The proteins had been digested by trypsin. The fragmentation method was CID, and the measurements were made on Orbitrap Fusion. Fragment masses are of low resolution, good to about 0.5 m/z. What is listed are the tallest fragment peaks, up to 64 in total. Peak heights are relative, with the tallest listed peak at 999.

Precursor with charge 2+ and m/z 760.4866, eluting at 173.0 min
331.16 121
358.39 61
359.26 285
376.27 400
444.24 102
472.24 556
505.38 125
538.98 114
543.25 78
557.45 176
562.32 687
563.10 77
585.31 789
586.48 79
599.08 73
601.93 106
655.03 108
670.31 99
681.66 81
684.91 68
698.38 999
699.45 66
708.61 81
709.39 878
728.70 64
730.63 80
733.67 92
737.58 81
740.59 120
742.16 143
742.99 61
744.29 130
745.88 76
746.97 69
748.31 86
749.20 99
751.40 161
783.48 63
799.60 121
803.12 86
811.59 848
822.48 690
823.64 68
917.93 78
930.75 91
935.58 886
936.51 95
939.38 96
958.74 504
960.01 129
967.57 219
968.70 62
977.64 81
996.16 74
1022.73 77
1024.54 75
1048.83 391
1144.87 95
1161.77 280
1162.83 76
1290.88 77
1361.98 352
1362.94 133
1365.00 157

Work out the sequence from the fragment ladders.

For the precursor at m/z 760.4866 in charge state 2+, the neutral mass is 1518.959 Da.

Here is the y series, read from the C-terminus and starting from water plus a proton (19.018):
y1 376.27: +357.25 = K(+229.16)
y2 562.32: +186.05 = W
y3 709.39: +147.07 = F
y4 822.48: +113.09 = L/I
y5 935.58: +113.10 = L/I
y6 1048.83: +113.25 = L/I
y7 1161.77: +112.94 = L/I
Last y ion to whole peptide (MH+): 358.20 = E with the terminal +229.16

b-ion ladder, read starting at the N-terminus, from a single proton (1.007):
b2 472.24: +471.23 = a gap consistent with E + L/I, or N + Q, after taking off the terminal +229.16
b3 585.31: +113.07 = L/I
b4 698.38: +113.07 = L/I
b5 811.59: +113.21 = L/I
b6 958.74: +147.15 = F
What remains between the final b ion and the whole peptide (MH+, less water)? 543.22 = a gap consistent with K(+229.16) + W

Calculated mass 1518.958 Da; matched peptide [TMT6plex]-ELILLFWK[TMT6plex]. These steps cannot tell L from I.

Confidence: confident
Identified fragments:
b(4) 698.38
y(5) 935.58
y(3) 709.39
b(5) 811.59
b(3) 585.31
y(4) 822.48
y(2) 562.32
b(2) 472.24
b(6) 958.74
y(1) 376.27
y(6) 1048.83
b(1) or y(1)-NH3 359.26
y(7) 1161.77
a(3) 557.45
prec-H2O^2+ 751.40
a(1) 331.16
a(2) 444.24
y(5) isotope 936.51
b(3) isotope 586.48
y(7) isotope 1162.83
y(4) isotope 823.64
b(4) isotope 699.45
a(5) 783.48
y(1)-H2O 358.39